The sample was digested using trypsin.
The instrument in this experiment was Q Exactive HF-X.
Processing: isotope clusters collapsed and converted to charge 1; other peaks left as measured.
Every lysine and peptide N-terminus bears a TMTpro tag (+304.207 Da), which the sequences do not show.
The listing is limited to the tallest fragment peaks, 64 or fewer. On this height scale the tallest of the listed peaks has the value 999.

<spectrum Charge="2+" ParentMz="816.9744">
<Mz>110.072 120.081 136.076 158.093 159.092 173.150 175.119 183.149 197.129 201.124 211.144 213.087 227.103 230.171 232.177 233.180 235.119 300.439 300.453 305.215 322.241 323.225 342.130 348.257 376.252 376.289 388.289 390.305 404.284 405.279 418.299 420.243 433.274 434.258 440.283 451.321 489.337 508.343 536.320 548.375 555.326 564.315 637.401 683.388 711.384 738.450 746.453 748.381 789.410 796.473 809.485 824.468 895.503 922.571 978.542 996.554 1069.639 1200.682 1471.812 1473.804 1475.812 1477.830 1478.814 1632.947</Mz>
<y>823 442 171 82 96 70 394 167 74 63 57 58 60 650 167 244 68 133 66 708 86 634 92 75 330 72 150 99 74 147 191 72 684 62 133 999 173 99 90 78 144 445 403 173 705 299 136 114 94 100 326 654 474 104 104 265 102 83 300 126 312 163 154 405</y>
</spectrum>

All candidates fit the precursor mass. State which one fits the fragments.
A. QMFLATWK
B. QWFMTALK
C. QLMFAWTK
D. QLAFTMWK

Option A, QMFLATWK.

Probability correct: 0.99
Labelled peaks: F immonium (120.081), W immonium (159.092), intact tag (305.215), a1 (405.279), b1 (433.274), y1 (451.321), a2 (536.320), b2 (564.315), y2 (637.401), a3 (683.388), b3 (711.384), y3 (738.450), a4 (796.473), y4 (809.485), b4 (824.468), b5 (895.503), y5 (922.571), b6-H2O (978.542), b6 (996.554), y6 (1069.639), y7 (1200.682), prec (1632.947)